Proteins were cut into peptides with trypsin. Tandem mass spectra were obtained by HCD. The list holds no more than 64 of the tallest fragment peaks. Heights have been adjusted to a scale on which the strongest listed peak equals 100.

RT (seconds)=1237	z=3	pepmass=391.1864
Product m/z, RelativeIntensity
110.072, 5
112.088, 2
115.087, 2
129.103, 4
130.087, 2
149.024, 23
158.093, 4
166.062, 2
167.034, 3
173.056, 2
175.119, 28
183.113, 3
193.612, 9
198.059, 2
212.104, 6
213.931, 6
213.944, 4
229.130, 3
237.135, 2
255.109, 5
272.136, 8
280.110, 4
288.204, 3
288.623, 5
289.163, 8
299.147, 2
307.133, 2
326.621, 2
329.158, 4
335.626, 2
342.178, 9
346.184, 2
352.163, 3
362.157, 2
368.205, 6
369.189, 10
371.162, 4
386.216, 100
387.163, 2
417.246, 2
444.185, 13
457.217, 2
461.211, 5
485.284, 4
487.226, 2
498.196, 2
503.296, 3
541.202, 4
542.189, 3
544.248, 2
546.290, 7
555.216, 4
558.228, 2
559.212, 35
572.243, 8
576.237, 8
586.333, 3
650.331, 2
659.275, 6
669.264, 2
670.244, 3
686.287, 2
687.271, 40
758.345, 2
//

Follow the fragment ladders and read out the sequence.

The precursor has m/z 391.1864 and charge 3+, which gives a neutral mass of 1170.537 Da.

Series: y; read from: C-terminus; start: water plus a proton (19.018):
y1 175.119: +156.101 = R
y2 289.163: +114.044 = N
y3 386.216: +97.053 = P
y4 485.284: +99.068 = V
The last y ion falls 686.26 short of MH+, which corresponds to residues left unassigned

b series from the N-terminal end, starting value H+ (1.007):
b ion 387.163: +386.156 = residues left unassigned
b ion 444.185: +57.022 = G
b ion 559.212: +115.027 = D
b ion 687.271: +128.059 = Q

These singly charged ions give only part of the sequence: <386.156>GDQVPNR.

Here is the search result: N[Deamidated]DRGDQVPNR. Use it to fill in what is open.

386.156 Da is N[Deamidated]DR, whose residues add up to 386.155.
Calculated mass 1170.538 Da; observed 1170.537 Da.

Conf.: 98%
Peaks accounted for: {"112.088": "imm. R-17", "158.093": "y1-17", "173.056": "internal-GD", "175.119": "y1", "193.612": "y3^2+", "212.104": "internal-PN", "272.136": "y2-17", "280.110": "b5^2+", "289.163": "y2", "329.158": "internal-DRG", "335.626": "b6-17^2+", "368.205": "y3-18", "369.189": "y3-17", "386.216": "y3", "387.163": "b3", "444.185": "b4", "457.217": "internal-RGDQ", "485.284": "y4", "541.202": "b5-18", "542.189": "b5-17", "559.212": "b5", "659.275": "a6", "669.264": "b6-18", "670.244": "b6-17", "687.271": "b6"}